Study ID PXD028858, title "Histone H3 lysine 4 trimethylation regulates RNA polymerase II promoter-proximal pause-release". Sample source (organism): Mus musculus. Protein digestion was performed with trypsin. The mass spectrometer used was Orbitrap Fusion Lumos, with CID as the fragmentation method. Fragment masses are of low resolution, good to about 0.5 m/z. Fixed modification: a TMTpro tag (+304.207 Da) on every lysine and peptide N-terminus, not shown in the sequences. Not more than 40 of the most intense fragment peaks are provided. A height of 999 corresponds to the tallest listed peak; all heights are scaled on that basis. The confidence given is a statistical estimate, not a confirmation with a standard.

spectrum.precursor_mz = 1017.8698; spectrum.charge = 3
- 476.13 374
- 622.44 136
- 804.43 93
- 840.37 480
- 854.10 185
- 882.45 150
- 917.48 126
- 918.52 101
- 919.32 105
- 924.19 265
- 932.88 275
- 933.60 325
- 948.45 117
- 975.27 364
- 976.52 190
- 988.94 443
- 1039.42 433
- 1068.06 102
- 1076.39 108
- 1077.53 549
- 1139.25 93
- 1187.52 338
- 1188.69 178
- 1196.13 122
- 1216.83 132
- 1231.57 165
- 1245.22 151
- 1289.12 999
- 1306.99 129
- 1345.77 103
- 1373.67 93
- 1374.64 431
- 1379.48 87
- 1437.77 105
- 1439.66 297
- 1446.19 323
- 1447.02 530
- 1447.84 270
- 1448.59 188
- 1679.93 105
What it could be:
  QEELLGELESKPDTVIAN(+0.98)GEDR - 0.95
Modified residues: deamidation on N18; Elemental formula: C118[13C]14H217N29[15N]4O48; Precursor mass error: -1.0 ppm; Matched intensity: 48%; Bonds covered: 10 of 21; Taxon: Mus musculus; Neutral mass: 3050.588 Da
Annotated peaks:
1289.12: b(18)^2+
1039.42: y(16)^2+ or b(13)^2+
476.13: y(4)
975.27: y(9) or y(15)^2+
1187.52: y(11)
1439.66: b(21)^2+
932.88: b(11)^2+
924.19: b(11)-18^2+
854.10: y(13)^2+
1188.69: y(11) isotope
1231.57: b(17)^2+
1216.83: b(8)
917.48: b(5)
1196.13: b(16)^2+
1345.77: b(9)
1068.06: y(17)^2+
804.43: b(4)
1139.25: b(15)^2+